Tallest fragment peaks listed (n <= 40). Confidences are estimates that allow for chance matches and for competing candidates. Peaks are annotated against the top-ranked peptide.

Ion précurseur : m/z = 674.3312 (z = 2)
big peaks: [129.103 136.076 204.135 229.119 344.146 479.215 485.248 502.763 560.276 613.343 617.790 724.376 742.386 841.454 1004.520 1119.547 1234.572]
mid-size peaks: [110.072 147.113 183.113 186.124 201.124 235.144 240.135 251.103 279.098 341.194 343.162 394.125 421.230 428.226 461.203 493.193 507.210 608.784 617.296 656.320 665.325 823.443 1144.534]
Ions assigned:
110.072	H immonium
129.103	y(1)-H2O
136.076	Y immonium
147.113	y(1)
186.124	y(2)-H2O
201.124	a(2)
204.135	y(2)
229.119	b(2)
251.103	internal-DY-CO
279.098	internal-DY
341.194	y(3)
344.146	b(3)
394.125	internal-N[Deamidated]DY
421.230	y(8)^2+
428.226	y(4)
479.215	a(4)
485.248	y(5)
493.193	internal-N[Deamidated]DYV
502.763	y(9)^2+
507.210	b(4)
560.276	y(10)^2+
608.784	y(11)-H2O^2+
613.343	y(6)
617.790	y(11)^2+
665.325	p-H2O^2+
724.376	y(7)-H2O
742.386	y(7)
823.443	y(8)-H2O
841.454	y(8)
1004.520	y(9)
1119.547	y(10)
1144.534	b(10)
1234.572	y(11)
Ranked matches:
- IN[Deamidated]DYVEKGSHGK (confident)
Mass error: +0.9 ppm
Share of listed intensity explained: 94%
Bonds covered: 11 of 11
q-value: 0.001
Protein match: Alpha-1-antiproteinase (SERPINA1, P34955)
Residues: 179-190
Neutral mass: 1346.648 Da
Order taken from the database: none

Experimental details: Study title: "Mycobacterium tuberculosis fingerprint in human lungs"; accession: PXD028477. Species in the dataset: Homo sapiens and Mycobacterium tuberculosis H37Rv. Sample conditions: material: exhaled breath condensate; extract: total protein, trypsin digest. The enzyme used for digestion was trypsin. Measurements were performed with Q Exactive HF-X as the instrument.